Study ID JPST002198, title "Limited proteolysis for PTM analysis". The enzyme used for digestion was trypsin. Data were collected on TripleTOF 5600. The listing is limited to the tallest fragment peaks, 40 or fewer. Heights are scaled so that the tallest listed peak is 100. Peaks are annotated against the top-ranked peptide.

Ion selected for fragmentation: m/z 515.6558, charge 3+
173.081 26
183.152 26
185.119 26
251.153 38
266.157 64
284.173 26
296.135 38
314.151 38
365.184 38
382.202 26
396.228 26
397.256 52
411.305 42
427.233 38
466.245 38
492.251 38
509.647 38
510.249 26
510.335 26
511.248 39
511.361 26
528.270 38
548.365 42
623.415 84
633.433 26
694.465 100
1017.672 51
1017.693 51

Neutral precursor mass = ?
The calculation (m/z − 1.00728) × 3 returns 1543.946 Da.

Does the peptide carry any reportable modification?
No modification to report.

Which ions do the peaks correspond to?
y2+ 284.173; y3+ 397.256; y4+ 510.335; y5+ 623.415; y6+ 694.465; y9+ 1017.672; b3+ 314.151; b4+ 427.233; b5+ 528.270; b3-H2O+ 296.135; b5-NH3+ 511.248; prec-H2O+++ 509.647; int LH 251.153

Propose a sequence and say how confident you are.
QANLTPLLAILLHK, probability 0.99

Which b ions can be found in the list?
b3, b4 and b5.

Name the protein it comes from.
Uncharacterized protein YbiB (ybiB, P30177, Escherichia coli), residues 94 to 107.

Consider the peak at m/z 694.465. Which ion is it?
That peak, m/z 694.465, is y6+: the last 6 residues (AILLHK), charge 1+.

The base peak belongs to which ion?
It is y6+ at m/z 694.465: the last 6 residues (AILLHK), charge 1+.